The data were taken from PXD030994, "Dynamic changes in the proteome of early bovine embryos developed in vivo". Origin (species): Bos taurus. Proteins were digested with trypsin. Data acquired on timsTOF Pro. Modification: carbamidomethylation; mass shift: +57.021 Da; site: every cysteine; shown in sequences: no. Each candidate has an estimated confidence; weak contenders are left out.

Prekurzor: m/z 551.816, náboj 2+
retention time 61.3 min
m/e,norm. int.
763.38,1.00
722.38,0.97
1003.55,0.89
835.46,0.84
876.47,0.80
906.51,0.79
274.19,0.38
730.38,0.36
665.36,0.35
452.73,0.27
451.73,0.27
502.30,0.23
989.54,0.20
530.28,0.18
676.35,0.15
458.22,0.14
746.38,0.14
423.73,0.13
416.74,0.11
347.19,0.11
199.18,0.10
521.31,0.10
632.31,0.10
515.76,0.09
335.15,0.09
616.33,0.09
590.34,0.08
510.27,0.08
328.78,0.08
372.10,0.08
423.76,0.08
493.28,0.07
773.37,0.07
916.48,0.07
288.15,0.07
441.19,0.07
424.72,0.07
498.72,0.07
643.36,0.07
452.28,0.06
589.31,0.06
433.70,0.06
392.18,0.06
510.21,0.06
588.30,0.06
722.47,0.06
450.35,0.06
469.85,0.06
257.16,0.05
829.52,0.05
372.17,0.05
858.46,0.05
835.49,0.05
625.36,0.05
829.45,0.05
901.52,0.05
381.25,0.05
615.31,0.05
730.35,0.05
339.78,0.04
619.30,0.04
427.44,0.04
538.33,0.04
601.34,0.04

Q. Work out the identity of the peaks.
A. 722.38 -> y6, 1003.55 -> y9, 835.46 -> y7, 906.51 -> y8, 274.19 -> y2, 665.36 -> y5, 502.30 -> y4, 493.28 -> y9-H2O(2+), 257.16 -> y2-NH3, 829.45 -> b8, 381.25 -> b4, 601.34 -> b6

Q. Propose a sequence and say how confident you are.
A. VPALGYLDVR, confident, 99%